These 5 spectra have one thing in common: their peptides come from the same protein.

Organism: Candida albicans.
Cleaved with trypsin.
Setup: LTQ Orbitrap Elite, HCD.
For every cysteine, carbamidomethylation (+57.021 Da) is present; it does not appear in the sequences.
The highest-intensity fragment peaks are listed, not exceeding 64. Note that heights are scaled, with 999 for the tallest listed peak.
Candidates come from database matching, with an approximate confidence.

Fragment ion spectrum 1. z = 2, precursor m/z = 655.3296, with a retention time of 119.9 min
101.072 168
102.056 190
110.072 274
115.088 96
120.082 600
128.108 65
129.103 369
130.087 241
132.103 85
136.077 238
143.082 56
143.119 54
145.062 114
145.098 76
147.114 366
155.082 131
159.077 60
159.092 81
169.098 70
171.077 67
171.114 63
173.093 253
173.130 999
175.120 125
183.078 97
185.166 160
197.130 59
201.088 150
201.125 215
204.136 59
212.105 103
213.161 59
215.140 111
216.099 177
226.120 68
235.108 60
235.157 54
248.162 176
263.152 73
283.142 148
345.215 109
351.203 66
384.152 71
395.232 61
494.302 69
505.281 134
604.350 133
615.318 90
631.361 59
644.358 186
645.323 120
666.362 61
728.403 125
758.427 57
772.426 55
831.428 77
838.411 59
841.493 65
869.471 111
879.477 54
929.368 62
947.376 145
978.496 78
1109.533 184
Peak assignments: 110.072 = Imm-H, 120.082 = Imm-F, 129.103 = y1-H2O, 130.087 = y1-NH3, 147.114 = y1, 173.130 = a2, 201.125 = b2, 494.302 = y4, 631.361 = y5, 879.477 = y7, 1109.533 = y9
Likeliest peptide: TVDDFTHFSLK
ID confidence: 99%
Alternatives: none close

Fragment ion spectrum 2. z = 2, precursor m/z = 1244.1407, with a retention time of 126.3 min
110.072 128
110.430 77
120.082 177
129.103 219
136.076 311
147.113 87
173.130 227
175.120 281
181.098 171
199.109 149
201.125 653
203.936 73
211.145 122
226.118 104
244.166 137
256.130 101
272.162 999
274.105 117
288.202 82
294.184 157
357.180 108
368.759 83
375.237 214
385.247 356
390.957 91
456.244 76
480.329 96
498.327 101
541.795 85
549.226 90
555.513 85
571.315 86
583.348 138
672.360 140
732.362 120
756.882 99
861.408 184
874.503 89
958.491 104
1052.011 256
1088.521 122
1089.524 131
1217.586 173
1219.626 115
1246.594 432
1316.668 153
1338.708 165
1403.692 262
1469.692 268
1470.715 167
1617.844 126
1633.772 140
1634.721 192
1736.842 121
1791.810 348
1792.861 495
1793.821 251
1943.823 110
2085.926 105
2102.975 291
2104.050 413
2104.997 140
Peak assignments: 173.130 = a2, 175.120 = y1, 181.098 = int. PT-H2O, 199.109 = int. PT, 201.125 = b2, 211.145 = int. LP, 244.166 = a3, 272.162 = b3, 288.202 = y2, 357.180 = int. ENL, 375.237 = y3, 385.247 = b4, 456.244 = int. VENL, 571.315 = int. PTLGTT, 583.348 = b6, 732.362 = y6, 861.408 = y7, 1052.011 = y19++, 1088.521 = y9, 1089.524 = y9 13C, 1217.586 = y10, 1316.668 = y11, 1403.692 = y12, 1633.772 = y14, 1791.810 = y16
Likeliest peptide: SLALPTLGTTESVENLENQDSLR
ID confidence: 99%
Alternatives: none close

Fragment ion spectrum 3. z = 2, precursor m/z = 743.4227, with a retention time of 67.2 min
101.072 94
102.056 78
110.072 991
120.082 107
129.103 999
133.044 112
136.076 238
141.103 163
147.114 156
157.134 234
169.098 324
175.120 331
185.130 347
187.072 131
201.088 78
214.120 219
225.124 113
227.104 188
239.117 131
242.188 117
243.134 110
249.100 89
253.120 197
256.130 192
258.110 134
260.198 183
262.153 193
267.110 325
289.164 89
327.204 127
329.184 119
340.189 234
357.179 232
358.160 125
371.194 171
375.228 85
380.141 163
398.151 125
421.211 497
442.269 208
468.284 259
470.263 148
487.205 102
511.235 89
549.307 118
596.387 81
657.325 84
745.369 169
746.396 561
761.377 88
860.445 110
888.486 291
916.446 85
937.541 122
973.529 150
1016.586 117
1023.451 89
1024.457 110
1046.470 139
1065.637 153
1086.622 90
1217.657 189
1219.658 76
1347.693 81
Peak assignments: 102.056 = Imm-E, 120.082 = Imm-F, 157.134 = a2, 185.130 = b2, 253.120 = y2, 256.130 = int. PAS, 258.110 = int. AEG, 340.189 = int. PEI, 357.179 = int. AEGV, 371.194 = b4, 421.211 = y4, 442.269 = a5, 468.284 = int. KPEI, 470.263 = b5, 549.307 = y5, 888.486 = y8, 937.541 = b9, 1016.586 = y9, 1065.637 = b10
Likeliest peptide: IAEGVKPEIKPASF
ID confidence: 99%
Alternatives: none close

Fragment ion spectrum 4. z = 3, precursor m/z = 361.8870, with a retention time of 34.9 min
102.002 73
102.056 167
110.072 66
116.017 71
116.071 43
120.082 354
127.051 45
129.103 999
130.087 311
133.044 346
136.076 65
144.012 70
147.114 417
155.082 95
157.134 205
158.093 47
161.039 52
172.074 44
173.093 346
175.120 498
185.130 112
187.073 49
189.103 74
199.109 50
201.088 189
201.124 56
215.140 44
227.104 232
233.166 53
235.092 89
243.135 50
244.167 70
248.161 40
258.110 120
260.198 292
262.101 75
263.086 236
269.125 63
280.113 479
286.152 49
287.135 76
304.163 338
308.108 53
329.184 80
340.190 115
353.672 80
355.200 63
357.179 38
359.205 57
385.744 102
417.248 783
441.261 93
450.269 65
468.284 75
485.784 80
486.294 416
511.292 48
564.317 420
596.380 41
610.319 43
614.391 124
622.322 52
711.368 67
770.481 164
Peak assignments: 102.056 = Imm-E, 129.103 = y1-H2O, 130.087 = y1-NH3, 147.114 = y1, 157.134 = a2, 185.130 = b2, 258.110 = int. AEG, 260.198 = y2, 340.190 = int. PEI, 355.200 = int. KPE, 357.179 = int. AEGV, 385.744 = y7++, 441.261 = y8-H2O++, 450.269 = y8++, 468.284 = y4-H2O, 485.784 = y9++, 486.294 = y4, 596.380 = y5-H2O, 614.391 = y5, 770.481 = y7
Likeliest peptide: IAEGVKPEIK
ID confidence: 99%
Alternatives: none close

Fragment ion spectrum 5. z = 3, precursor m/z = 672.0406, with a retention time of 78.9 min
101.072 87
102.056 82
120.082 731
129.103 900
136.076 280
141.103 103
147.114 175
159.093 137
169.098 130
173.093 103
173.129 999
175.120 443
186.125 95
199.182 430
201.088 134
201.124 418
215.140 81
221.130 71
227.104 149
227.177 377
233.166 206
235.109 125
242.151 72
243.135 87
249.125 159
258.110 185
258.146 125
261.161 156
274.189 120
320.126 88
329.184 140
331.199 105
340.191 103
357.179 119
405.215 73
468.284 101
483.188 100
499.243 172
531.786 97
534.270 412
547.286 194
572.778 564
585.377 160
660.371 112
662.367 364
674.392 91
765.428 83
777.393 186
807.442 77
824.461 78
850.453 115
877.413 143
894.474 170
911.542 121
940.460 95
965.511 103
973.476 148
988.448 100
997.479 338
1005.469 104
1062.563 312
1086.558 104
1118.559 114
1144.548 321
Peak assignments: 102.056 = Imm-E, 120.082 = Imm-F, 173.093 = a2, 175.120 = y1, 201.088 = b2, 258.110 = b3, 258.146 = int. LGS, 274.189 = y2, 329.184 = a4, 340.191 = int. PEI, 357.179 = b4, 405.215 = int. SFLG, 468.284 = int. KPEI, 531.786 = y10++, 547.286 = y5, 660.371 = y6, 765.428 = y14++, 807.442 = y7, 824.461 = b8, 894.474 = y8, 965.511 = y9, 1062.563 = y10
Likeliest peptide: AEGVKPEIKPASFLGSEVR
ID confidence: 99%
Alternatives: none close

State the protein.
Cytochrome b-c1 complex reductase subunit, mitochondrial (COR1, A0A1D8PP59).

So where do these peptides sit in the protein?
SLALPTLGTTESVENLENQDSLR (159-181), IAEGVKPEIK (215-224), IAEGVKPEIKPASF (215-228), AEGVKPEIKPASFLGSEVR (216-234), TVDDFTHFSLK (323-333).

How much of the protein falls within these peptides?
Coverage: 54 of 439 residues, 12%.